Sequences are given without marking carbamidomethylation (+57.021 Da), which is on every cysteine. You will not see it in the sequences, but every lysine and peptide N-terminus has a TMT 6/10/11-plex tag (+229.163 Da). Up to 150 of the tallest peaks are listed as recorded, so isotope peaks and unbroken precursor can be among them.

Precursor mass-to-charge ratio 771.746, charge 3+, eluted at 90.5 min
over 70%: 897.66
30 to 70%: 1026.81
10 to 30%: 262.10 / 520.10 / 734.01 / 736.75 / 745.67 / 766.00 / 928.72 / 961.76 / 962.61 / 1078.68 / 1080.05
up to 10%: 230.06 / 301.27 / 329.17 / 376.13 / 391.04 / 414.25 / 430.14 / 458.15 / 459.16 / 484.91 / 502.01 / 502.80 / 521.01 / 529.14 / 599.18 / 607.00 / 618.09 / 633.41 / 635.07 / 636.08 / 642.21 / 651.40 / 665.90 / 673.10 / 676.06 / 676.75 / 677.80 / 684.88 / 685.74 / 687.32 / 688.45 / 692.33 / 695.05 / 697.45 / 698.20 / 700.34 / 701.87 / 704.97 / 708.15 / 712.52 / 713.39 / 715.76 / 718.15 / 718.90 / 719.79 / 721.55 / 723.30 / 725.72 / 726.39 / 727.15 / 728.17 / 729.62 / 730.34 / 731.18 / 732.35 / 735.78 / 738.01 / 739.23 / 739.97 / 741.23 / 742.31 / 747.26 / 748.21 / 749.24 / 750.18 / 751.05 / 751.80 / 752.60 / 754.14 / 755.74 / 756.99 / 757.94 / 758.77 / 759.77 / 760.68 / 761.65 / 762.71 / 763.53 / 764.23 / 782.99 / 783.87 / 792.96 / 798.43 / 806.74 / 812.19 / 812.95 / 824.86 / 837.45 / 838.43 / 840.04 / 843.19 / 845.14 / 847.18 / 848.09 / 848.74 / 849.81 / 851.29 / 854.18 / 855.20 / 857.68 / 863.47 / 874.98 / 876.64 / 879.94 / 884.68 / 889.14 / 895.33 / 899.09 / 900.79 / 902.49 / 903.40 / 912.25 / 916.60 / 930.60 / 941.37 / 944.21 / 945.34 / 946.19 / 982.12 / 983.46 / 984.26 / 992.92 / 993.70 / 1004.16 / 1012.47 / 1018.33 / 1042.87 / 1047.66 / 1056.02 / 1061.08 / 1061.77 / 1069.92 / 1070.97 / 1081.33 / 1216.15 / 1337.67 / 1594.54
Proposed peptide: VEPSVLQVNRDVLDEESR, very high
PTMs: only the fixed ones; Molecular formula: C95[13C]4H166N27[15N]O35; Calculated monoisotopic mass: 2312.2175 Da; Cleavages seen: 11 of 17; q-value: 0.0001; Protein match: Sorting nexin-16 (Snx16, Q8C080); Observed mass: 2312.216 Da
Peak annotations: 262.10 y(2) | 391.04 y(3) | 520.10 y(4) | 847.18 y(7) | 879.94 y(15)++ | 928.72 y(16)++ | 992.92 y(17)++ | 329.17 b(1) | 458.15 b(2) | 642.21 b(4) | 741.23 b(5) | 734.01 b(11)++ | 840.04 b(13)++ | 897.66 b(14)++ | 961.76 b(15)++ | 1026.81 b(16)++ | 1069.92 b(17)++ | 502.01 y(4)-H2O | 766.00 precursor-H2O+++ | 459.16 b(2) M+1 | 521.01 y(4) M+1 | 742.31 b(5) M+1 | 848.09 y(7) M+1

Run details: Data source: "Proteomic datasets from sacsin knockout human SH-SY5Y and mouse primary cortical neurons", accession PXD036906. Sample origin: Mus musculus. The study asks how loss of sacsin, the protein mutated in the inherited cerebellar ataxia ARSACS, causes cellular deficits. Sacsin knockout and wild type human SH-SY5Y cells and mouse primary cortical neurons were profiled by proteome, phosphoproteome, kinome and surfaceome analyses. The single run here is a TMT-multiplexed primary neuron proteome search result that combines both genotypes. Enzyme: trypsin. The peptide ions were fragmented by CID. MS2 resolution: low (0.5 m/z tolerance).